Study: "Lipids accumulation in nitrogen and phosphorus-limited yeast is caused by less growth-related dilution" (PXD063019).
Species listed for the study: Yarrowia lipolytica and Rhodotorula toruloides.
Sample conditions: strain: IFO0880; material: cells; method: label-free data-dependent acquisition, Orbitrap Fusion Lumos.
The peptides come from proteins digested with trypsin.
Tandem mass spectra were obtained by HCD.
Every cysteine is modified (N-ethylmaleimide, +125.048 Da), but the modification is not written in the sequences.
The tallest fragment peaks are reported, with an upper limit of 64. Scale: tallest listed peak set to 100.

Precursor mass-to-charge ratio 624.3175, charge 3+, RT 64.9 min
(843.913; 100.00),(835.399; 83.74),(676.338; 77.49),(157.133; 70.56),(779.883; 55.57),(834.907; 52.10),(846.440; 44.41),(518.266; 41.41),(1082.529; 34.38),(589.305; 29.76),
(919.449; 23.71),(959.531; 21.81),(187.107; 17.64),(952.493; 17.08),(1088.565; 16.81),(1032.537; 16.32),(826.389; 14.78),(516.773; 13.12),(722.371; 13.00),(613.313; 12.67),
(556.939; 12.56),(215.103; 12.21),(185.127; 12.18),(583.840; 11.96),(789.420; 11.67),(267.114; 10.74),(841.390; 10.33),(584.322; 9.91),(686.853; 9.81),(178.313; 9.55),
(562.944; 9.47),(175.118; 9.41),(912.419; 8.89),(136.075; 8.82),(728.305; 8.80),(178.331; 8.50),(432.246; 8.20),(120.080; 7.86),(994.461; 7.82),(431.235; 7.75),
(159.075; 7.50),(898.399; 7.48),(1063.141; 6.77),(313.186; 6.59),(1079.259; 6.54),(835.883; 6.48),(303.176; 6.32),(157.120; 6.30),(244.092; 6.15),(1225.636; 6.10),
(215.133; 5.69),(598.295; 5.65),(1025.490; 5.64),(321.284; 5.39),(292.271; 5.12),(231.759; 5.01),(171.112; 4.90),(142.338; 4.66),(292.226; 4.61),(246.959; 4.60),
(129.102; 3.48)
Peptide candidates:
1) AIQDAFHELGLSASQQR (confident, 99%)
PTMs: none; Chemical formula: C80H127N25O27; Intensity explained: 72%; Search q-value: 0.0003
Assignments:
y15^2+ 843.913
y15-17^2+ 835.399
y6 676.338
a2 157.133
y14^2+ 779.883
y15-18^2+ 834.907
y8 846.440
y4 518.266
b10 1082.529
y5 589.305
y9 959.531
y10 1088.565
y13^2+ 722.371
y11^2+ 613.313
b2 185.127
y7 789.420
y12^2+ 686.853
y15^3+ 562.944
y1 175.118
b8 912.419
immonium F 120.080
y3 431.235
internal SA 159.075
b3 313.186
y2 303.176
internal QD 244.092
y11 1225.636
internal LG 171.112